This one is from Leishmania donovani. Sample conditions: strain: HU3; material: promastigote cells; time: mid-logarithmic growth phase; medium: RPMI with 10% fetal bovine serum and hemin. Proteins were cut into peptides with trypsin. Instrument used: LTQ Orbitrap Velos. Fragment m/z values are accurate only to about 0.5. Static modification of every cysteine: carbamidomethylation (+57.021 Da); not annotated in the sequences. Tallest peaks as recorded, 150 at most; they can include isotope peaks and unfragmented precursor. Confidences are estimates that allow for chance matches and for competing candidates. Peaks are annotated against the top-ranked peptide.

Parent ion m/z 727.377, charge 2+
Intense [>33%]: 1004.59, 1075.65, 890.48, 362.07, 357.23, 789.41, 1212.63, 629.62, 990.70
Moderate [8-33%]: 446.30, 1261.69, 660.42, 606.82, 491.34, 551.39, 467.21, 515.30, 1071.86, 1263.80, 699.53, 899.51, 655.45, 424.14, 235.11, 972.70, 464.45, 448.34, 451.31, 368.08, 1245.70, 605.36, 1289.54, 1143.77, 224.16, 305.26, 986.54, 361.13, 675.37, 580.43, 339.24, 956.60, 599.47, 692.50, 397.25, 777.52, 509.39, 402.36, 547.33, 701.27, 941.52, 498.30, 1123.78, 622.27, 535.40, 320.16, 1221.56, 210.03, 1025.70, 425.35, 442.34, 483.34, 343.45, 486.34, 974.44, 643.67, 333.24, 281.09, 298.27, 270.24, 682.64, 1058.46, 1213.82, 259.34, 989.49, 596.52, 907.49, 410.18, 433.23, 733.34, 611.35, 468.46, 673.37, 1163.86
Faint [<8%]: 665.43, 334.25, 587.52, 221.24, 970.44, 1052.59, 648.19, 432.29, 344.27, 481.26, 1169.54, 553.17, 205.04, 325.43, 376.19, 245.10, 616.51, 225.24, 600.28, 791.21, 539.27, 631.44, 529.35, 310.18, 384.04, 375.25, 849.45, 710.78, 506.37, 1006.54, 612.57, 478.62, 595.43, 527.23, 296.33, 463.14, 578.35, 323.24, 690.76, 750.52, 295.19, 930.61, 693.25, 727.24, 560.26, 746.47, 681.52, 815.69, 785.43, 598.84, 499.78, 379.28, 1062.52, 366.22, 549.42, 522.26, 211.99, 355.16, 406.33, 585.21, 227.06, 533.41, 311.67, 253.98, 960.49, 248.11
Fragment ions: 224.16: b2-H2O | 357.23: y3-H2O | 375.25: y3 | 379.28: b3 | 432.29: b4-H2O | 433.23: b4-NH3 | 446.30: y4 | 547.33: b5-NH3 | 606.82: y11(2+) | 660.42: y6 | 665.43: b6 | 789.41: y7 | 890.48: y8 | 986.54: y9-H2O | 1004.59: y9 | 1062.52: b10-NH3 | 1075.65: y10 | 1212.63: y11 | 1213.82: y11 isotope | 1261.69: b12-H2O
Top candidate: QLHANTETLAAER [99%]
Mods: none
Chemical formula: C60H100N20O22
Calculated mass: 1452.7321 Da
Intensity explained: 30%
Bonds covered: 8 of 12
Observed mass: 1452.739 Da